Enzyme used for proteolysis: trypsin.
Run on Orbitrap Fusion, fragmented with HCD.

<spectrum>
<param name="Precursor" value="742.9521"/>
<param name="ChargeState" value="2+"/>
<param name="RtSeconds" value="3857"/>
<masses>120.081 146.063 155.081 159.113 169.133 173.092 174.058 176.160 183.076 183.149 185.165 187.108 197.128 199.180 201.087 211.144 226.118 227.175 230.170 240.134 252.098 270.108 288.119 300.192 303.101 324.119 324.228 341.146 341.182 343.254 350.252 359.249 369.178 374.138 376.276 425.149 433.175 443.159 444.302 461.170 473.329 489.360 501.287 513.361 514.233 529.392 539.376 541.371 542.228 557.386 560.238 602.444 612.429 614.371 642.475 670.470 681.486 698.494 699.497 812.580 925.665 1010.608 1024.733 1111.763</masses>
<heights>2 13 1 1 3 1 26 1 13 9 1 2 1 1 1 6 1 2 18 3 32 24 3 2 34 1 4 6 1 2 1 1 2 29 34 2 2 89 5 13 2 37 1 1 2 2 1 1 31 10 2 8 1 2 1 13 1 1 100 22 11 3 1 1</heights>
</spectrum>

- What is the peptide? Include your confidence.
  [Acetyl]-MEASVILPILK[TMT6plex]
Reliability: 99%
Close rivals: none

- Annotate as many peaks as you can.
  376.276: y1
489.360: y2
602.444: y3
699.497: y4
812.580: y5
925.665: y6
1024.733: y7
1111.763: y8
174.058: b1
303.101: b2
374.138: b3
461.170: b4
560.238: b5
359.249: y1-NH3
681.486: y4-H2O
443.159: b4-H2O
542.228: b5-H2O
146.063: a1
433.175: a4
159.113: int. SV-CO
173.092: int. EA-CO
183.076: int. EA-H2O
183.149: int. LP-CO
187.108: int. SV
199.180: int. IL-CO
201.087: int. EA
211.144: int. LP
227.175: int. IL
270.108: int. EAS-H2O
288.119: int. EAS
300.192: int. SVI
324.228: int. ILP
230.170: whole tag

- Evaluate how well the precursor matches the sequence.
  Referenced to the computed m/z of 742.9516, the error is +0.7 ppm.

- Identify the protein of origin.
  SEC14 domain and spectrin repeat-containing protein 1 (Sestd1, B5DFL9), residues 1 to 11.

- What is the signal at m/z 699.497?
  At m/z 699.497 the ion is y4, which denotes the last 4 residues (PILK), charge 1+.

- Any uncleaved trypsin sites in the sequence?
  Count: 0.